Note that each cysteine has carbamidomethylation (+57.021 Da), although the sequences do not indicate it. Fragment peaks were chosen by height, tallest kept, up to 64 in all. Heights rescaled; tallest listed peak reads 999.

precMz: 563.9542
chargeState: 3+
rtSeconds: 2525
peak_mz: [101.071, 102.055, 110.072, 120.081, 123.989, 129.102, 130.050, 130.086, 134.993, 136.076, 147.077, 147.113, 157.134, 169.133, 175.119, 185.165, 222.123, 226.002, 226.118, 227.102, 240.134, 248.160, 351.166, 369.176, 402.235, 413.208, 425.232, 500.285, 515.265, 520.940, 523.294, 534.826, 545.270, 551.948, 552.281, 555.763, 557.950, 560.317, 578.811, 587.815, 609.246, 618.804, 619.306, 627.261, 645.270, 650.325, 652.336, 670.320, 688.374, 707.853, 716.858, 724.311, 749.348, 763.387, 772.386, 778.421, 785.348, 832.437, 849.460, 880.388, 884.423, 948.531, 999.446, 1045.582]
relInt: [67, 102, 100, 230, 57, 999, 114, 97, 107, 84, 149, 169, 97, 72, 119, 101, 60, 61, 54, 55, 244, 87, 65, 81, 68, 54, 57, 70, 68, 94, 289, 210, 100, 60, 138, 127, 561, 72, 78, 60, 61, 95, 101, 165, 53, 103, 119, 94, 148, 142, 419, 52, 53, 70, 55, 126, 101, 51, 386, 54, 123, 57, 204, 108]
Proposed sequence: EKEEEPVAKRPYSQ (firm, 99%)
PTMs: none
Monoisotopic mass: 1688.8370 Da
Precursor mass error: +2.2 ppm
Species: Homo sapiens
Order not fixed by the main ion series: R10-S13
Peak assignments:
101.071	Imm-Q
102.055	a(1)
130.050	y(1)-NH3
136.076	Imm-Y
147.077	y(1)
227.102	internal-EP
240.134	b(2)-H2O
369.176	b(3)-H2O
425.232	y(7)²⁺
520.940	y(13)³⁺
523.294	y(9)²⁺
557.950	p-H2O³⁺
578.811	y(10)-H2O²⁺
587.815	y(10)²⁺
627.261	b(5)-H2O
645.270	b(5)
650.325	y(5)
652.336	y(11)²⁺
707.853	y(12)-H2O²⁺
716.858	y(12)²⁺
724.311	b(6)-H2O
763.387	b(13)-H2O²⁺
772.386	b(13)²⁺
778.421	y(6)
832.437	y(7)-NH3
849.460	y(7)
948.531	y(8)
1045.582	y(9)

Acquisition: The sample is from Homo sapiens. Dissociation method: HCD.